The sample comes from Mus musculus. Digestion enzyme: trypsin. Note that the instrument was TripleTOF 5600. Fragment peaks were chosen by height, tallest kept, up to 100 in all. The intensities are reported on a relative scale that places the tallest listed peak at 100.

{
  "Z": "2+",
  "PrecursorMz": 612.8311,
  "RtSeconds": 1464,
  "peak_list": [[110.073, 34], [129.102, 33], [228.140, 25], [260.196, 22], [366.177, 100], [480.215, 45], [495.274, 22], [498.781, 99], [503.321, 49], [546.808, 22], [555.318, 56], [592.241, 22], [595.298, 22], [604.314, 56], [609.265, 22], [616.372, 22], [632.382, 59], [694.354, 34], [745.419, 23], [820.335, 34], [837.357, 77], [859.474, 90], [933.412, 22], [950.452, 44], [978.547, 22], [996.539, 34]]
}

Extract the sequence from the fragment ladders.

The neutral mass calculated from the precursor m/z 612.8311 and charge 2+ is 1223.648 Da.

From the C-terminus, the y series, with water plus one proton (19.018) as its origin:
y 503.321: +484.303 = a gap, not read here
y 859.474: +356.153 = a gap, not read here
y 996.539: +137.065 = H
From the end of the y ladder to the whole peptide (MH+): 228.12 = maybe D + L/I, or E + V; order not shown

From a start of one proton (1.007), the b ions read from the N-terminal end:
b 366.177: +365.170 = a gap, not read here
b 480.215: +114.038 = N
b 837.357: +357.142 = a gap, not read here
b 950.452: +113.095 = L/I
Whole peptide (MH+, less water) minus the last b ion: 256.19 = possibly K + K

Joining the ladders at b 480.215 and y 503.321: 242.13 = maybe E + L/I, or K + N; order not shown
Joining the ladders at b 837.357 and y 503.321: 115.02 = D

Result: {228.12}HN{242.13}DL{256.19}, incomplete where a mass is shown. Leu and Ile weigh the same, so both are written L.

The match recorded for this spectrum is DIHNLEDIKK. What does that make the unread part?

The gap of 228.12 is DI, calculated 228.111.
The gap of 242.13 is LE, calculated 242.127.
The gap of 256.19 is KK, calculated 256.190.
Total: 1223.651 Da calculated, 1223.648 Da from the precursor.

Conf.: 99%
Annotation:
* 503.321 = y4+
* 859.474 = y7+
* 996.539 = y8+
* 498.781 = y8++
* 555.318 = y9++
* 366.177 = b3+
* 480.215 = b4+
* 837.357 = b7+
* 950.452 = b8+
* 129.102 = y1-H2O+
* 978.547 = y8-H2O+
* 546.808 = y9-NH3++
* 820.335 = b7-NH3+
* 933.412 = b8-NH3+
* 604.314 = precursor-NH3++
* 110.073 = immonium H